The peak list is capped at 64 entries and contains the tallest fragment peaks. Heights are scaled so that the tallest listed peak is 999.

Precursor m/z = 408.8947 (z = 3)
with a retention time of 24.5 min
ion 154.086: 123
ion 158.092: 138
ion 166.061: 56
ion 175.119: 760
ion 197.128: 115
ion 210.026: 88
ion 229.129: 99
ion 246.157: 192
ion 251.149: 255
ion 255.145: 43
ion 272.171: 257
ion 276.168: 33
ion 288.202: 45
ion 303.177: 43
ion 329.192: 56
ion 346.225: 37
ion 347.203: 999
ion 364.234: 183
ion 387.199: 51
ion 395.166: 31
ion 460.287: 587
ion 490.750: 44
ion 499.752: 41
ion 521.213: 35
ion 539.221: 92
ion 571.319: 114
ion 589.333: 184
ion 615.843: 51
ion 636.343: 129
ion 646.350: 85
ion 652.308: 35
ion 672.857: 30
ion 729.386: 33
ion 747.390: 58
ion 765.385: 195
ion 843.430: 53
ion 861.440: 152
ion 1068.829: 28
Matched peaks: 175.119 y1; 246.157 y2; 347.203 y3; 460.287 y4; 589.333 y5; 646.350 y6; 747.390 y7; 861.440 y8; 499.752 y9(2+); 364.234 b3; 636.343 b6; 765.385 b7; 158.092 y1-17; 229.129 y2-17; 329.192 y3-18; 571.319 y5-18; 729.386 y7-18; 843.430 y8-18; 490.750 y9-18(2+); 346.225 b3-18; 251.149 internal IH
Candidates: {"IIHNTGEITAR": 0.99}
Modified residues: none
Molecular formula: C52H89N17O17
Theoretical neutral mass: 1223.6622 Da
Precursor error: +0.0 ppm
Cleavages seen: 9 of 10
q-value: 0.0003
Protein: Cadherin-15 (LOC106587258, A0A1S3PTJ3)
Location: 439-449
Taxon: Salmo salar
Precursor neutral mass: 1223.662 Da
Stretches of unproven order: none

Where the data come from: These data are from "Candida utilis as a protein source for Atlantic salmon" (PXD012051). The biological source of the sample is Salmo salar. Conditions of this sample: material: blood plasma. Cleaved with trypsin. Instrument of acquisition: Q Exactive.